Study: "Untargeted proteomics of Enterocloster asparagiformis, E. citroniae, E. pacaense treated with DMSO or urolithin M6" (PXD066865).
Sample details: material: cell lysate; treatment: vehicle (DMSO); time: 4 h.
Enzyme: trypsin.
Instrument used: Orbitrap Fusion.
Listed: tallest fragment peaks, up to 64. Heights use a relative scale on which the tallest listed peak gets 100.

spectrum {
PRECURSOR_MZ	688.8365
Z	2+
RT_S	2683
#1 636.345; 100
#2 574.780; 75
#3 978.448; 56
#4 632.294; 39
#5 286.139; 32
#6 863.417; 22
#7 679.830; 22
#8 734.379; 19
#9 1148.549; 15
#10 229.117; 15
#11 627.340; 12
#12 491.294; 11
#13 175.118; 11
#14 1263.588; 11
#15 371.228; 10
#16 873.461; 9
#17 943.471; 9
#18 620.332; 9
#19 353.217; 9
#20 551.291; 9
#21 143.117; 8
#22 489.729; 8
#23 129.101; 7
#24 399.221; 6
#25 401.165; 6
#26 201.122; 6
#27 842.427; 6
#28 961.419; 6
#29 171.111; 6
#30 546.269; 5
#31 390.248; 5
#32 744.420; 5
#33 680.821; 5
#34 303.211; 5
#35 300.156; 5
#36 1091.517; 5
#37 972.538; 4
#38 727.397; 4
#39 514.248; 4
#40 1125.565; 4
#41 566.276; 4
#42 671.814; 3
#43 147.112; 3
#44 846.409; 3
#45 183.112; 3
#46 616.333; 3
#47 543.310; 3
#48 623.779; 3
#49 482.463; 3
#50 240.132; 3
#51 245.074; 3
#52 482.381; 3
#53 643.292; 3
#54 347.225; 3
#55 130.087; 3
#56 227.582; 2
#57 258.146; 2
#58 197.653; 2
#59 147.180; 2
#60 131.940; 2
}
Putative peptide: IDGLDENETSKR, 50%; alternatively LDGLDENETSKR, 50%
Interpreted peaks (top candidate):
175.118 → y1
303.211 → y2
390.248 → y3
491.294 → y4
620.332 → y5
734.379 → y6
863.417 → y7
978.448 → y8
489.729 → y8 2+
1091.517 → y9
546.269 → y9 2+
1148.549 → y10
574.780 → y10 2+
1263.588 → y11
632.294 → y11 2+
229.117 → b2
286.139 → b3
399.221 → b4
514.248 → b5
643.292 → b6
846.409 → y7-NH3
961.419 → y8-NH3
566.276 → y10-NH3 2+
623.779 → y11-NH3 2+
201.122 → a2
258.146 → a3
371.228 → a4
679.830 → precursor-H2O 2+
143.117 → GL-CO internal
171.111 → GL internal
245.074 → DE internal
401.165 → DGLD internal